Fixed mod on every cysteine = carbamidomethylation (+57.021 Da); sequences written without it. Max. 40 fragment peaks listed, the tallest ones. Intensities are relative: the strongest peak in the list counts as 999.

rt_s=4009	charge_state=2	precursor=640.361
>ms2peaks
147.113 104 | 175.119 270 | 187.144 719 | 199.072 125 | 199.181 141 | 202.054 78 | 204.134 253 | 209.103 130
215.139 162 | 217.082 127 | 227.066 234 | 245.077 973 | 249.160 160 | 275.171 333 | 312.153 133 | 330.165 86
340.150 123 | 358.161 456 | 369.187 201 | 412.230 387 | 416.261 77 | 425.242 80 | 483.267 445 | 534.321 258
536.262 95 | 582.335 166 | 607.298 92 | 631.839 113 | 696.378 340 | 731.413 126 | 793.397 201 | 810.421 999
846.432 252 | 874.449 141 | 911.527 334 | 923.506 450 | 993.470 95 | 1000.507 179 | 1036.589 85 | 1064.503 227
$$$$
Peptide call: PDRPVGLEQLR [0.65]; else other [0.35]
What each peak is:
* 175.12 = y_1
* 369.19 = b_3
* 416.26 = y_3
* 534.32 = y_9++
* 631.84 = precursor-NH3++
* 846.43 = b_8-H2O
* 911.53 = y_8

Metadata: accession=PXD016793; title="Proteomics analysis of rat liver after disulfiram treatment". The sample material stems from Rattus norvegicus. The sample: strain: Sprague-Dawley; material: liver; treatment: none (standard diet alone); dose: 0 mg/kg body weight; medium: standard diet; time: 12 weeks. Digest: trypsin. Acquisition: HCD on Q Exactive.